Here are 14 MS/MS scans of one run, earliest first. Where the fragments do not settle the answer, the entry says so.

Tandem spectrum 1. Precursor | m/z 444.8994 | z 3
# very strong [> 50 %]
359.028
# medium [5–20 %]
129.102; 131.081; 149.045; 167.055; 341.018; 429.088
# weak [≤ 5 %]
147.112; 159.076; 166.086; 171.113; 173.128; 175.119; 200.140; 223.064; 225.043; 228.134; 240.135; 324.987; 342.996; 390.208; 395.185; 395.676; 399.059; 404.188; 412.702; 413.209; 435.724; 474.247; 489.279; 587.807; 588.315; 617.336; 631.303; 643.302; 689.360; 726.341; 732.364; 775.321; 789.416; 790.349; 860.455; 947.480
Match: SANLSKDQVSQR - 0.90
Elemental formula: C53H93N19O21; Mass error: -2.2 ppm
Peak labels:
175.12	y1
390.21	y3
489.28	y4
617.34	y5
732.36	y6
860.46	y7
947.48	y8
474.25	y8++
587.81	y10++
159.08	b2
131.08	a2

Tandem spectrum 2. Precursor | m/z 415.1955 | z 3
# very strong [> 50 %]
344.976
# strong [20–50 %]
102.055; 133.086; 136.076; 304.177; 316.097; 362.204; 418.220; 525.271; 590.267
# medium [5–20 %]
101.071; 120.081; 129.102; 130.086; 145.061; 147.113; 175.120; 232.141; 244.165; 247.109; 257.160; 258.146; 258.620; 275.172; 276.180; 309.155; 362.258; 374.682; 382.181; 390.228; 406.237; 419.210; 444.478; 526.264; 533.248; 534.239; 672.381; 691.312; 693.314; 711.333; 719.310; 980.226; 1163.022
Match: RFNN(deam)GEYSQK - 0.95
Elemental formula: C53H78N16O19; Mass error: +1.4 ppm
Peak labels:
147.11	y1
275.17	y2
362.20	y3
525.27	y4
711.33	y6
304.18	b2
418.22	b3
533.25	b4
590.27	b5
719.31	b6
129.10	y1-H2O
130.09	y1-NH3
257.16	y2-H2O
258.15	y2-NH3
693.31	y6-H2O
276.18	a2
390.23	a3
691.31	a6
101.07	imm. Q
102.06	imm. E
120.08	imm. F
136.08	imm. Y

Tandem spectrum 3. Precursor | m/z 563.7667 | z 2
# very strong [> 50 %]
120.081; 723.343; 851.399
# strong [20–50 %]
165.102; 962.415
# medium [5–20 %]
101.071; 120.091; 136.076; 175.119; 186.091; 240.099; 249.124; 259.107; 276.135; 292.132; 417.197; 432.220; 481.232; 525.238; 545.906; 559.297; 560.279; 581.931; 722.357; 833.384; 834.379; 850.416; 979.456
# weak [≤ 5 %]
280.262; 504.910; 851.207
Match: FQQYQQQ(deam)R - 0.55 / FQQYQQ(deam)QR - 0.45
Peak labels (first sequence):
175.12	y1
432.22	y3
560.28	y4
723.34	y5
851.40	y6
979.46	y7
276.14	b2
834.38	y6-NH3
259.11	b2-NH3
101.07	imm. Q
120.08	imm. F
136.08	imm. Y

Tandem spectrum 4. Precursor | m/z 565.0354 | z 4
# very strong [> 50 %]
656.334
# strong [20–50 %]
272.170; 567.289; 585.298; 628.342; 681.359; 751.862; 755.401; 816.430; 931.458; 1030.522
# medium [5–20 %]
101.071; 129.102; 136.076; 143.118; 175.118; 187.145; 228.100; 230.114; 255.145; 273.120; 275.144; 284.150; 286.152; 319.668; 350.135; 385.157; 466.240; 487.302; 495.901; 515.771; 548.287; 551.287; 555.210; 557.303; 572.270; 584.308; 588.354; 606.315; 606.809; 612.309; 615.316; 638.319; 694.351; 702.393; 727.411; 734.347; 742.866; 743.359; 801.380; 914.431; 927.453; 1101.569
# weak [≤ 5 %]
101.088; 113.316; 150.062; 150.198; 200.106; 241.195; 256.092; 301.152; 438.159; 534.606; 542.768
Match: REPTTAVN(deam)GTQAVDNNTSKPR - 0.99
Elemental formula: C91H153N31O36; Mass error: +1.3 ppm
Peak labels:
175.12	y1
272.17	y2
487.30	y4
588.35	y5
702.39	y6
816.43	y7
931.46	y8
466.24	y8++
1030.52	y9
515.77	y9++
1101.57	y10
551.29	y10++
615.32	y11++
694.35	y13++
751.86	y14++
534.61	y15+++
286.15	b2
585.30	b5
656.33	b6
755.40	b7
927.45	b9
255.15	y2-NH3
914.43	y8-NH3
542.77	y10-NH3++
606.32	y11-H2O++
606.81	y11-NH3++
742.87	y14-H2O++
743.36	y14-NH3++
567.29	b5-H2O
284.15	b5-H2O++
638.32	b6-H2O
319.67	b6-H2O++
557.30	a5
628.34	a6
727.41	a7
230.11	int. TQ
301.15	int. TQA
101.07	imm. Q

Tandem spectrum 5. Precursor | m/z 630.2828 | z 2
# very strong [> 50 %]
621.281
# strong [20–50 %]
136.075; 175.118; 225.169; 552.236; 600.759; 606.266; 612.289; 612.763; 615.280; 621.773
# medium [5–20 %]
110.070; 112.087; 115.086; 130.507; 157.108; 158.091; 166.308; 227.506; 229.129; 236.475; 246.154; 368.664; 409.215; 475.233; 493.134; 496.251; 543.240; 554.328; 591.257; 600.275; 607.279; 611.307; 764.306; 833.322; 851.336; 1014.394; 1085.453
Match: RLPEDESYAR + an aluminium ion in place of three protons (+23.958 Da) (site open) - 0.90
Peak labels:
175.12	y1
246.15	y2
409.22	y3
496.25	y4
552.24	y9++
611.31	b5
764.31	b6
851.34	b7
1014.39	b8
1085.45	b9
157.11	y1-H2O
158.09	y1-NH3
229.13	y2-NH3
833.32	b7-H2O
621.28	p-H2O++
621.77	p-NH3++
112.09	imm. R-NH3
136.08	imm. Y

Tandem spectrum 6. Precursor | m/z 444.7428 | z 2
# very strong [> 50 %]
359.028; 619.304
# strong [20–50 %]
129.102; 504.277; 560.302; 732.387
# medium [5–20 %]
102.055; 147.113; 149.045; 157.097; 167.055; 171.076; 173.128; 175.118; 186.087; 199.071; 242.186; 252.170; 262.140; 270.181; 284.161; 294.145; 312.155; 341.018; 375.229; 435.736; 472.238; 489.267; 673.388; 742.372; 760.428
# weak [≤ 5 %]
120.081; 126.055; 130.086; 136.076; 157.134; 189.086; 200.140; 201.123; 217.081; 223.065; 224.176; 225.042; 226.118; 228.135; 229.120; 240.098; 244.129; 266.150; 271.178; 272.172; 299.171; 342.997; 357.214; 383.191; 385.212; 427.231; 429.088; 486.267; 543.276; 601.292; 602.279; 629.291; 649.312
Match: K(fo)IDESIR - 0.55 / (fo)-KIDESIR - 0.30
Peak labels (first sequence):
175.12	y1
504.28	y4
619.30	y5
732.39	y6
270.18	b2
385.21	b3
271.18	y2-NH3
486.27	y4-H2O
244.13	y4-NH3++
602.28	y5-NH3
252.17	b2-H2O
129.10	a1
242.19	a2
357.21	a3
435.74	p-H2O++
173.13	int. SI-CO
189.09	int. ES-CO
199.07	int. ES-H2O
201.12	int. SI
217.08	int. ES
229.12	int. ID
102.06	imm. E

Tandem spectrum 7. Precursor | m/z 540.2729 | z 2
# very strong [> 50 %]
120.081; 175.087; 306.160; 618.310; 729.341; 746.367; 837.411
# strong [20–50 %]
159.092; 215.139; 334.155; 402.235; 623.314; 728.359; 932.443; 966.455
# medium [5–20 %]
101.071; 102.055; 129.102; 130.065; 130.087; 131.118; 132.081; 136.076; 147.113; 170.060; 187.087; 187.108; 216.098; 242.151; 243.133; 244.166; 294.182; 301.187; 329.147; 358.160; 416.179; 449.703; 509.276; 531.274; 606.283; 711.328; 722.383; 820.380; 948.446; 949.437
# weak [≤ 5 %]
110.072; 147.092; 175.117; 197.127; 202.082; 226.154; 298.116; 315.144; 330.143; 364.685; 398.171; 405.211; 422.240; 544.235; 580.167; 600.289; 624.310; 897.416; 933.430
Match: LQ(deam)DVNSQFK - 0.99
Elemental formula: C47H74N12O17; Mass error: +1.6 ppm
Peak labels:
147.11	y1
294.18	y2
422.24	y3
509.28	y4
623.31	y5
722.38	y6
837.41	y7
966.46	y8
243.13	b2
358.16	b3
933.43	b8
129.10	y1-H2O
130.09	y1-NH3
405.21	y3-NH3
606.28	y5-NH3
820.38	y7-NH3
948.45	y8-H2O
949.44	y8-NH3
215.14	a2
329.15	int. DVN
330.14	int. NSQ
416.18	int. DVNS
101.07	imm. Q
120.08	imm. F

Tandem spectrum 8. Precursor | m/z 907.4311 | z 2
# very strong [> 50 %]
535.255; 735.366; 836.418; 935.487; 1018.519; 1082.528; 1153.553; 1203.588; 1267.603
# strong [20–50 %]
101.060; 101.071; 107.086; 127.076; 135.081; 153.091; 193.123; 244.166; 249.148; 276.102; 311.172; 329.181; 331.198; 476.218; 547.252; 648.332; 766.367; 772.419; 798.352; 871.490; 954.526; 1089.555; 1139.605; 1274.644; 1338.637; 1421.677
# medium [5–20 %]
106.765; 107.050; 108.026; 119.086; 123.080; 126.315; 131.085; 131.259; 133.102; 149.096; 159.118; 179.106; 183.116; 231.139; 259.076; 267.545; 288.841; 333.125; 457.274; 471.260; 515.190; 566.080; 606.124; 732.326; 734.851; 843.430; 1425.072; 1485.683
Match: VTQM(ox)ANAMVTSLGM(diox)SPK - 0.20 / VTQM(ox)ANAM(diox)VTSLGMSPK - 0.10 / VTQMANAM(diox)VTSLGM(ox)SPK - 0.05 / other - 0.65
Peak labels (first sequence):
244.17	y2
331.20	y3
1082.53	y10
1153.55	y11
1267.60	y12
1338.64	y13
1485.68	y14
329.18	b3
476.22	b4
547.25	b5
732.33	b7
1421.68	y14-CH4SO
798.35	y15-H2O++
183.12	b2-H2O
311.17	b3-H2O
333.13	int. M(ox)AN
101.07	imm. Q

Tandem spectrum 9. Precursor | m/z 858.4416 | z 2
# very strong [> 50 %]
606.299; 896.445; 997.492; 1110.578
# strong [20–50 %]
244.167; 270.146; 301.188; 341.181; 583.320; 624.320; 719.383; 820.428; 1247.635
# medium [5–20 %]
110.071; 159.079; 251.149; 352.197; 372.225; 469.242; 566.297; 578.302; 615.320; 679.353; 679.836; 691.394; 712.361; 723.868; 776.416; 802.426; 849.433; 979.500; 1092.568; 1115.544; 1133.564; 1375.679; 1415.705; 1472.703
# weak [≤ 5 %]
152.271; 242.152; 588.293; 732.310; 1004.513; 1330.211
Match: (fo)-LQAQHLTPSEPNAGPK - 0.85 / other - 0.15
Elemental formula: C74H118N22O25; Mass error: +2.8 ppm
Peak labels:
244.17	y2
301.19	y3
372.23	y4
583.32	y6
712.36	y7
896.45	y9
997.49	y10
1110.58	y11
1247.64	y12
624.32	y12++
1375.68	y13
723.87	y14++
270.15	b2
341.18	b3
469.24	b4
606.30	b5
719.38	b6
820.43	b7
1004.51	b9
1133.56	b10
1415.71	b13
1472.70	b14
566.30	y6-NH3
1092.57	y11-H2O
615.32	y12-H2O++
679.35	y13-H2O++
679.84	y13-NH3++
588.29	b5-H2O
802.43	b7-H2O
1115.54	b10-H2O
242.15	a2
578.30	a5
849.43	p-H2O++
251.15	int. HL
352.20	int. HLT
110.07	imm. H

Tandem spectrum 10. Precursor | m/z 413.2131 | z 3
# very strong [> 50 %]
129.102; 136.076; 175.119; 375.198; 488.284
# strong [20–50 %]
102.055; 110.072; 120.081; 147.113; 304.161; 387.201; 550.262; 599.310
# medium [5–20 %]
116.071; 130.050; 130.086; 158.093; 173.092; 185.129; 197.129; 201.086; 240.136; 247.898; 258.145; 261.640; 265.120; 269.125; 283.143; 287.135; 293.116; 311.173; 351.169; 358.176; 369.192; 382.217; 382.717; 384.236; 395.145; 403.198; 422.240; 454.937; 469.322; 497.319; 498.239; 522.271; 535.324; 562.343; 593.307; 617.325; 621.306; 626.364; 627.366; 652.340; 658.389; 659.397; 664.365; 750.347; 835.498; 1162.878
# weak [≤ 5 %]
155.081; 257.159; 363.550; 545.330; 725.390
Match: not identified

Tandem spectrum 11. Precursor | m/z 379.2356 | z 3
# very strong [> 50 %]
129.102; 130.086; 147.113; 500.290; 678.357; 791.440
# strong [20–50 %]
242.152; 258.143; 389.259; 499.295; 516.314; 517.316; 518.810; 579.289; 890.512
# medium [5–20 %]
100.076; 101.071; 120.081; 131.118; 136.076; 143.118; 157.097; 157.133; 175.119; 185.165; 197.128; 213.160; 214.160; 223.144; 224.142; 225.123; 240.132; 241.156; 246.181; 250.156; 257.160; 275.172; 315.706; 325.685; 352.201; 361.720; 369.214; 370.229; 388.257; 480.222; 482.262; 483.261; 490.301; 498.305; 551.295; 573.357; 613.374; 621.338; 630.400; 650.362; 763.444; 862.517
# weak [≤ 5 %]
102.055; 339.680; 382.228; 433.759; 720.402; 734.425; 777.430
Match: VGLDH(cam)VVLVK - 0.30 / VGLD(cam)HVVLVK - 0.10 / other - 0.60
Peak labels (first sequence):
147.11	y1
246.18	y2
433.76	y7++
490.30	y8++
518.81	y9++
157.10	b2
579.29	b5
678.36	b6
339.68	b6++
777.43	b7
890.51	b8
130.09	y1-NH3
129.10	a2
551.30	a5
650.36	a6
862.52	a8
480.22	int. GLDH(cam)

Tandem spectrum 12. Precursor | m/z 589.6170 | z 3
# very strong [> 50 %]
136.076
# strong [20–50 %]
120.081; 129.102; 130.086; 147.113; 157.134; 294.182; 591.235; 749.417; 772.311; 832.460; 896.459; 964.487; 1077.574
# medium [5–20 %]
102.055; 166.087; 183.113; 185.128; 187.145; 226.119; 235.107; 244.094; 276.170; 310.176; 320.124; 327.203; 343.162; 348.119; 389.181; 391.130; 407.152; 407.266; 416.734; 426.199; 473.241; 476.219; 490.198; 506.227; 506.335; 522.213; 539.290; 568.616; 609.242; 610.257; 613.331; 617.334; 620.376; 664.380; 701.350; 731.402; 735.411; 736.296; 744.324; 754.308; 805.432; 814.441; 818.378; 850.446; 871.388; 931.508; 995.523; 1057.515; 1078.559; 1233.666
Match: (fo)-SKYDSYVM(ox)ENVLFK - 0.90
Elemental formula: C80H119N17O26S; Mass error: +3.3 ppm
Peak labels:
147.11	y1
294.18	y2
407.27	y3
506.34	y4
620.38	y5
749.42	y6
896.46	y7
995.52	y8
522.21	b4
609.24	b5
772.31	b6
871.39	b7
129.10	y1-H2O
130.09	y1-NH3
276.17	y2-H2O
731.40	y6-H2O
832.46	y7-CH4SO
226.12	b2-H2O
389.18	b3-H2O
591.24	b5-H2O
754.31	b6-H2O
744.32	a6
244.09	int. EN
327.20	int. NVL
343.16	int. ENV
391.13	int. M(ox)EN
490.20	int. VM(ox)EN
102.06	imm. E
120.08	imm. F
136.08	imm. Y

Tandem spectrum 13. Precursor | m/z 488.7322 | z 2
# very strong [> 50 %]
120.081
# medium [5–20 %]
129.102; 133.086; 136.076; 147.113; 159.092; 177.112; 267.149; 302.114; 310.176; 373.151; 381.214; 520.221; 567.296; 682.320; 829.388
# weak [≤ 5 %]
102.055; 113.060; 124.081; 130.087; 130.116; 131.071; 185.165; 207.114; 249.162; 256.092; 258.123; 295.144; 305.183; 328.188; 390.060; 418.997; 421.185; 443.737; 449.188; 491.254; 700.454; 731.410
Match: FFDIKC(triox)R - 0.75 / other - 0.25
Peak labels:
567.30	y4
682.32	y5
829.39	y6
295.14	b2
267.15	a2
120.08	imm. F

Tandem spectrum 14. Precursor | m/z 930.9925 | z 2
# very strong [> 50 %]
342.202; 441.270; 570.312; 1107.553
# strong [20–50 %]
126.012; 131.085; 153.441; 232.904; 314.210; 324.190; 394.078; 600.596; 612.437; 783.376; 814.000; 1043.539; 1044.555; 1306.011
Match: (fo)-VTLVEALPNILNM(ox)FDK - 0.40 / other - 0.60
Peak labels:
783.38	y6
1107.55	y9
342.20	b3
441.27	b4
570.31	b5
324.19	b3-H2O
314.21	a3

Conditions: Sampled organism(s): Saccharomyces cerevisiae. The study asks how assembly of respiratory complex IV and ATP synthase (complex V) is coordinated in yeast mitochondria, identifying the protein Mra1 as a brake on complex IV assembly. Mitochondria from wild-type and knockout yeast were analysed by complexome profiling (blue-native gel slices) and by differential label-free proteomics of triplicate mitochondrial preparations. Experimental condition: material: mitochondria. enzyme=trypsin. Acquisition instrument: Orbitrap Exploris 480.